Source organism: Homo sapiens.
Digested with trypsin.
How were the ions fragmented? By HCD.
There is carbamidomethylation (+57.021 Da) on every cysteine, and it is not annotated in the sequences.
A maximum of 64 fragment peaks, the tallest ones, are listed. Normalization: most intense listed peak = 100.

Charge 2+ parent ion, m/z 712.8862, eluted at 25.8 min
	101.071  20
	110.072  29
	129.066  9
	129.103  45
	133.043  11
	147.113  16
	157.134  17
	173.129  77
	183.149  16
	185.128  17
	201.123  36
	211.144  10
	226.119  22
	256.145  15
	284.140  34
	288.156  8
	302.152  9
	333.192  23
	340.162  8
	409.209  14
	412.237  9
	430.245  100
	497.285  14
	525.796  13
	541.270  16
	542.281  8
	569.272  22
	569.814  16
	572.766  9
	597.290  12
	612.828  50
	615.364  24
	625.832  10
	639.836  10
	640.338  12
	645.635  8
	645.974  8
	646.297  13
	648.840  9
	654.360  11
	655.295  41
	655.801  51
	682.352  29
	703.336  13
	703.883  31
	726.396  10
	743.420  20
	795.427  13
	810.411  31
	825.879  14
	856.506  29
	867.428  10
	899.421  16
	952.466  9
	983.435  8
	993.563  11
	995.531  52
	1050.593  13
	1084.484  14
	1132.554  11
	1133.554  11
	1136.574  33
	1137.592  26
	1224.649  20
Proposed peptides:
  SLSSGHLQGKPWK (near certain)
Chemical formula: C64H101N19O18 | Monoisotopic mass: 1423.7572 Da | Explained intensity: 63% | Protein match: Centrosomal protein of 41 kDa (CEP41, Q9BYV8) | Protein positions: 361-373
Peak assignments:
430.245,y3
173.129,a2
995.531,b10
612.828,y11++
129.103,y1-H2O
201.123,b2
284.140,int(PW)
810.411,b8
703.883,precursor-H2O++
682.352,b7
856.506,y7
110.072,immonium H
615.364,y5
333.192,y2
569.272,b6
1224.649,y11
101.071,immonium Q
743.420,y6
147.113,y1
541.270,a6
256.145,int(PW-CO)
497.285,y8++
1050.593,y9
525.796,y9++
640.338,b12++ M+1
654.360,a7
993.563,y8
639.836,b12++
726.396,y6-NH3
867.428,b9
412.237,y3-H2O
288.156,b3